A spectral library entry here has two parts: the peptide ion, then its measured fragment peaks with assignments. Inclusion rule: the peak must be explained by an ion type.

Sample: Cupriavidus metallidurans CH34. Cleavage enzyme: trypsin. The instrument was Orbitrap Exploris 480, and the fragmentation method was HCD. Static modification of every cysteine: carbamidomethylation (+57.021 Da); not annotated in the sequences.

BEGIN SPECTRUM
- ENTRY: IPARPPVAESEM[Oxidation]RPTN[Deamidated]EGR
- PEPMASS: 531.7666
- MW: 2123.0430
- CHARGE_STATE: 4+
158.092; 12 y1-NH3
175.118; 41 y1
232.140; 47 y2
325.197; 21 internal-PAR
361.184; 45 y3
457.229; 18 y8-CH4SO++
489.230; 13 y8++
565.270; 34 y10-CH4SO++
597.269; 21 y10++
618.376; 12 internal-PARPPV
638.646; 21 y17+++
665.312; 35 y12-CH4SO++
670.997; 100 y18+++
674.302; 17 y6
697.309; 23 y12++
843.900; 13 y15++
END SPECTRUM
Probability correct: 0.95

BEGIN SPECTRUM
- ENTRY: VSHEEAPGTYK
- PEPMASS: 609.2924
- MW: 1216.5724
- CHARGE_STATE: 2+
129.102; 64 y1-H2O
130.086; 50 y1-NH3
136.075; 89 immonium Y
147.113; 79 y1
159.112; 16 a2
187.107; 10 b2
197.103; 12 internal-SH-CO
207.087; 9 internal-SH-H2O
225.098; 58 internal-SH
238.118; 11 internal-PGT-H2O
239.113; 13 internal-HE-CO
249.098; 7 internal-HE-H2O
256.129; 14 internal-PGT
267.108; 30 internal-HE
292.165; 8 y2-H2O
306.155; 35 b3-H2O
310.176; 49 y2
324.166; 36 b3
354.140; 19 internal-SHE
378.137; 8 internal-HEE-H2O
396.151; 10 internal-HEE
411.224; 11 y3
419.191; 9 internal-PGTY
425.216; 7 a4
453.209; 20 b4
467.187; 23 internal-HEEA
483.183; 11 internal-SHEE
507.237; 12 y9-H2O++
516.242; 93 y9++
547.287; 21 y5-H2O
550.754; 14 y10-H2O++
559.758; 48 y10++
564.235; 7 b5-H2O
565.298; 100 y5
582.250; 23 b5
600.293; 9 prec-H2O++
625.293; 8 a6
635.276; 10 b6-H2O
636.336; 37 y6
653.287; 42 b6
747.364; 13 y7-H2O
765.377; 46 y7
807.359; 7 b8
876.410; 19 y8-H2O
890.395; 8 b9-H2O
894.418; 83 y8
908.406; 9 b9
1031.478; 11 y9
END SPECTRUM
Probability correct: 0.99